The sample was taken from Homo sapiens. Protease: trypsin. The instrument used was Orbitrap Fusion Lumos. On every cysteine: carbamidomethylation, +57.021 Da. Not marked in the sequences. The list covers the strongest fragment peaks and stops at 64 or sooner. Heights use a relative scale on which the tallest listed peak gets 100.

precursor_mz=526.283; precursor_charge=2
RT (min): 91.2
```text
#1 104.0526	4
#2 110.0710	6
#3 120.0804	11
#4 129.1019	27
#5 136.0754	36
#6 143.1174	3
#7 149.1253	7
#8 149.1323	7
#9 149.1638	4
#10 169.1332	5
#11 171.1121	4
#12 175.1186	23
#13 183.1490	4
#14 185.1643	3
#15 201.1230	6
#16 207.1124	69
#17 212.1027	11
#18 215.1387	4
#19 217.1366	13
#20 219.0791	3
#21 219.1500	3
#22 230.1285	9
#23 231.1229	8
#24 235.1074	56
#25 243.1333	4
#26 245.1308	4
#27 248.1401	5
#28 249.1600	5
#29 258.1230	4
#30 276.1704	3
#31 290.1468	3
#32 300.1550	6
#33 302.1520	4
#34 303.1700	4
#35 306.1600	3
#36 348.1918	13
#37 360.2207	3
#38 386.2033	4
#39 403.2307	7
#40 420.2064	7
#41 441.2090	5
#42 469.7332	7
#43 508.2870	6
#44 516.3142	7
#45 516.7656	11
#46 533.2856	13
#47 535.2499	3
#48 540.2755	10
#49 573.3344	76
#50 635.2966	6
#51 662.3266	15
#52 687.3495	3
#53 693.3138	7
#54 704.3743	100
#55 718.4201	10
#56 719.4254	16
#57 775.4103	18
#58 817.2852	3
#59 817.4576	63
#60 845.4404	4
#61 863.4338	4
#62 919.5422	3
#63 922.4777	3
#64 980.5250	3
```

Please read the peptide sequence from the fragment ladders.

The 2+ precursor ion, m/z 526.283, has neutral mass 1050.551 Da.

Stepping through the y ions from the C-terminus, beginning from water plus a proton (19.018):
y1 175.1186: +156.1008 = R
y2 290.1468: +115.0282 = D
y3 403.2307: +113.0839 = L/I
y4 516.3142: +113.0835 = L/I
y5 573.3344: +57.0202 = G
y6 704.3743: +131.0399 = M
y7 817.4576: +113.0833 = L/I
y8 980.5250: +163.0674 = Y
From the final y ion to the whole peptide (MH+): 71.03 = A

b ions read from the N-terminal end; the starting point is a proton (1.007):
b2 235.1074: +234.1001 = a gap that fits A + Y, or F + S, or H + P (order open)
b3 348.1918: +113.0844 = L/I

With a calculated mass of 1050.553 Da, AYIMGLLDR is the matched peptide. Note that the steps do not separate L from I.

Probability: 0.99
Interpreted peaks: 104.0526 = Imm-M | 136.0754 = Imm-Y | 143.1174 = GL-CO internal | 171.1121 = GL internal | 175.1186 = y1 | 207.1124 = a2 | 217.1366 = IM-CO internal | 235.1074 = b2 | 245.1308 = IM internal | 290.1468 = y2 | 302.1520 = IMG internal | 348.1918 = b3 | 386.2033 = y3-NH3 | 403.2307 = y3 | 516.3142 = y4 | 573.3344 = y5 | 687.3495 = y6-NH3 | 704.3743 = y6 | 817.4576 = y7 | 980.5250 = y8